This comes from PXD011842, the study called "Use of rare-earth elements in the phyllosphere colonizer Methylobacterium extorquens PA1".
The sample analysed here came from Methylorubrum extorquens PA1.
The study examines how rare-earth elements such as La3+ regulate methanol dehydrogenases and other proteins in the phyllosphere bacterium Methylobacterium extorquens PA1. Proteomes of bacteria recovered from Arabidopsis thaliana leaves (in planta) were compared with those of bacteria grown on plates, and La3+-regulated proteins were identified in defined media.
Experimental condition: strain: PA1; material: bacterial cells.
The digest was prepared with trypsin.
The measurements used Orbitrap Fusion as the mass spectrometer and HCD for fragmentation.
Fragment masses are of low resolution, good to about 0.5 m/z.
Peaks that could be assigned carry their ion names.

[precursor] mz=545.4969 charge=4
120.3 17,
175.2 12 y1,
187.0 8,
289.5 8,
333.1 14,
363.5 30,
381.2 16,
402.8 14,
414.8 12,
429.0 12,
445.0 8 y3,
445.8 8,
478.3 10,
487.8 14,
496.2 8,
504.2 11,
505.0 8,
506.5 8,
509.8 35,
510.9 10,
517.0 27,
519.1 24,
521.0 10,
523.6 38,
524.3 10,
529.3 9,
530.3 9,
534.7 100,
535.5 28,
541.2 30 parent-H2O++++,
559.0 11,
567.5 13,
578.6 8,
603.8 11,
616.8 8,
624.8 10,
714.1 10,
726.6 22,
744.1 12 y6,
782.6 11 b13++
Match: QM(+15.99)YAGASEYDRM(+15.99)EAVRNR [0.98]
Intensity explained: 11%
Bond coverage: 4 of 17
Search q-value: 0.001
From protein: Uncharacterized protein (Mchl_5716, B7L3M2)
Protein positions: 77-94
Protein's organism: Methylorubrum extorquens
Stretches of unproven order: Q1-M12, A14-V15, R16-N17